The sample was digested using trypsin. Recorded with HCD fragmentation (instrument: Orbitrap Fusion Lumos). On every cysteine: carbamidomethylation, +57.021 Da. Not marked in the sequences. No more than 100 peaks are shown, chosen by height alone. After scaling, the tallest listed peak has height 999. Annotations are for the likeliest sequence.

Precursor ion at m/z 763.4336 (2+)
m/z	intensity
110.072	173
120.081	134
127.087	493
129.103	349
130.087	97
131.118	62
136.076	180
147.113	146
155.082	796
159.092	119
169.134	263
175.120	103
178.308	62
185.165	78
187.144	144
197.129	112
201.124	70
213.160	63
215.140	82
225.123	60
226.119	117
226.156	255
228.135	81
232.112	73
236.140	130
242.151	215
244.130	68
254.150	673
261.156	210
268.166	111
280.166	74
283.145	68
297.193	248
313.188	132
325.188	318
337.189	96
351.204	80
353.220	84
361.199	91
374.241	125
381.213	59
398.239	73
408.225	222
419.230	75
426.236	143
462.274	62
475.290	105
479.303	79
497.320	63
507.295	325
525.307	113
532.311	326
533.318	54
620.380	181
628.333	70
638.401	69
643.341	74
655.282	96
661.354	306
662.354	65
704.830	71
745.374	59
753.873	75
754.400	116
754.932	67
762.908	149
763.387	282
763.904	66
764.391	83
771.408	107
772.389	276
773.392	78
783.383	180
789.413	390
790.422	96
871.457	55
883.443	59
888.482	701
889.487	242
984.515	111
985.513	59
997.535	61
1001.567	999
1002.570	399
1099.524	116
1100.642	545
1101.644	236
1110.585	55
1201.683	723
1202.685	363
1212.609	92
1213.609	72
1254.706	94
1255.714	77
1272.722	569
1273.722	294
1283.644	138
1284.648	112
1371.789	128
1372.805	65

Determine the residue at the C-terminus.
It is lysine (K).

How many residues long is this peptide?
A total of 15 residues.

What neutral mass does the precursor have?
Multiplying (m/z − 1.00728) by 2 gives a neutral mass of 1524.853 Da.

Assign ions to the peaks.
y1+ +K: 147.11
y2+ +N: 261.16
y3+ +L: 374.24
y4+ +T: 475.29
y5+ +G: 532.31
y6+ +E: 661.35
y7+ +Q: 789.41
y8+ +V: 888.48
y9+ +L: 1001.57
y10+ +V: 1100.64
y11+ +T: 1201.68
y12+ +A: 1272.72
y13+ +V: 1371.79
b2+ +GP: 155.08
b3+ +V: 254.15
b4+ +A: 325.19
b5+ +T: 426.24
b6+ +V: 525.31
y1-H2O+: 129.10
y1-NH3+: 130.09
y2-NH3+: 244.13
y6-H2O+: 643.34
y7-H2O+: 771.41
y7-NH3+: 772.39
y8-NH3+: 871.46
y12-H2O+: 1254.71
b3-H2O+: 236.14
b5-H2O+: 408.23
b6-H2O+: 507.30
b7-H2O+: 620.38
a2+: 127.09
a3+: 226.16
a4+: 297.19
a5+: 398.24
PV-CO internal: 169.13
VL-CO internal: 185.17
TL-CO internal: 187.14
PV internal: 197.13
TV internal: 201.12
VL internal: 213.16
TL internal: 215.14
VQ internal: 228.14
PVA internal: 268.17
y5+ isotope: 533.32
y6+ isotope: 662.35
y7-NH3+ isotope: 773.39
y7+ isotope: 790.42
y8+ isotope: 889.49
y9+ isotope: 1002.57
y10+ isotope: 1101.64
y11+ isotope: 1202.69
y12-H2O+ isotope: 1255.71
y12+ isotope: 1273.72

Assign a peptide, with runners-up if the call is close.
{"GPVATVLVQEGTLNK": "very high"}
Probably co-isolated: LQALDTGWNELHK (2+), giving b2+ 242.15, b3+ 313.19, y7+ 883.44, y9+ 1099.52, y10+ 1212.61, y11+ 1283.64